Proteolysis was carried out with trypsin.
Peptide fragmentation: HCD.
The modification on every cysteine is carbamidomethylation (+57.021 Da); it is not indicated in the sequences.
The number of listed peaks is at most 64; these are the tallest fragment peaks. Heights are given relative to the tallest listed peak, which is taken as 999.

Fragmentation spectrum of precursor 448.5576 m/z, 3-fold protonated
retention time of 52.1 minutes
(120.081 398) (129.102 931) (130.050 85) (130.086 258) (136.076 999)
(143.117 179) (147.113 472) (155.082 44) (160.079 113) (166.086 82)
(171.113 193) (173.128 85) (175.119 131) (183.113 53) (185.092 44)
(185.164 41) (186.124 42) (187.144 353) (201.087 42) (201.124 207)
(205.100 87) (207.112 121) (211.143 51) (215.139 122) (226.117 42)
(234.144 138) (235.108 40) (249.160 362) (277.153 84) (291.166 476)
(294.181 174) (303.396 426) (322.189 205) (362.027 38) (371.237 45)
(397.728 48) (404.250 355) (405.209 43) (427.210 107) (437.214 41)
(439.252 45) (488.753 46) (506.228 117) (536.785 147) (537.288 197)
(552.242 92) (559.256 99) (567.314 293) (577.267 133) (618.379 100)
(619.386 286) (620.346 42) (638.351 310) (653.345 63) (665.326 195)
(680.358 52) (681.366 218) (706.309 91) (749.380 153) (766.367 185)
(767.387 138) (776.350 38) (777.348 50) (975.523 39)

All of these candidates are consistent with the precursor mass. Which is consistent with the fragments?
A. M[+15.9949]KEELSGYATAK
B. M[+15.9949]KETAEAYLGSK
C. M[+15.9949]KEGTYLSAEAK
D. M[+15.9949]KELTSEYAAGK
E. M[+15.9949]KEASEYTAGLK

B
Count of matched b and y ions: 2 for A, 11 for B, 1 for C, 1 for D and 1 for E.

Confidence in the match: 0.99
Explained peaks:
* 136.08 = Imm-Y
* 129.10 = y1-H2O
* 291.17 = y3
* 147.11 = y1
* 404.25 = y4
* 638.35 = y6
* 567.31 = y5
* 130.09 = y1-NH3
* 749.38 = y7-H2O
* 234.14 = y2
* 767.39 = y7
* 577.27 = b5
* 506.23 = b4
* 559.26 = b5-H2O
* 706.31 = b6
* 777.35 = b7
* 620.35 = y6-H2O